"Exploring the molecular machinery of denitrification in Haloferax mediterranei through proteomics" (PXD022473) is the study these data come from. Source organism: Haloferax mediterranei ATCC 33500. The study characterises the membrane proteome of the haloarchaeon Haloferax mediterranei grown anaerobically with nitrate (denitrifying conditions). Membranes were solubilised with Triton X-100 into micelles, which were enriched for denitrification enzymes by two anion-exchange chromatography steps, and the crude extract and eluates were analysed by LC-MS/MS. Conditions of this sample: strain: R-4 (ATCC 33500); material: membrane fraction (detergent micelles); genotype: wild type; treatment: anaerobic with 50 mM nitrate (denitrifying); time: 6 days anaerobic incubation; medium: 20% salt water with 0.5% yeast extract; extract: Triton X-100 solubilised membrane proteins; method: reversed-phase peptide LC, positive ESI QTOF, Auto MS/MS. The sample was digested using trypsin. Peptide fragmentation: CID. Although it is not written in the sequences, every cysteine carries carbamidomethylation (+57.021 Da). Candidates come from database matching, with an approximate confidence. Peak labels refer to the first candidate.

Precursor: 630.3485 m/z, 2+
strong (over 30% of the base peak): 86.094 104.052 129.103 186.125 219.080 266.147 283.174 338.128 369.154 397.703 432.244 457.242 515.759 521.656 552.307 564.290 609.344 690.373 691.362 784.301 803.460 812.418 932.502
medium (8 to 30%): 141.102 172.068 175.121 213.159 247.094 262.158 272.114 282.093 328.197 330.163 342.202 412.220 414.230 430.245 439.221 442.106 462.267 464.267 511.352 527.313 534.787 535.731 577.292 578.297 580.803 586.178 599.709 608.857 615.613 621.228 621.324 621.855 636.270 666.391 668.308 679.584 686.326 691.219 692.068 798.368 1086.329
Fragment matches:
175.12	y1 +R
462.27	y4 +TVS
577.29	y5 +D
690.37	y6 +L
803.46	y7 +I
932.50	y8 +E
552.31	y9^2 +K(carb)
328.20	b3 +VGK(carb)
457.24	b4 +E
342.20	b6^2 +IL
666.39	b6-NH3
534.79	b10-NH3^2
129.10	a2
330.16	int(LDT)
86.09	L/I immonium
Proposed peptides:
#1 VGK(carb)EILDTVSR [85%]
Modified residues: carbamylation on K3
Molecular formula: C53H94N16O19
Protein: Stress response protein (usp, I3R8Y2)
Residues: 79-89
Organism: Haloferax mediterranei
Neutral mass: 1258.682 Da
Order not shown by the fragments: V1-G2, T8-S10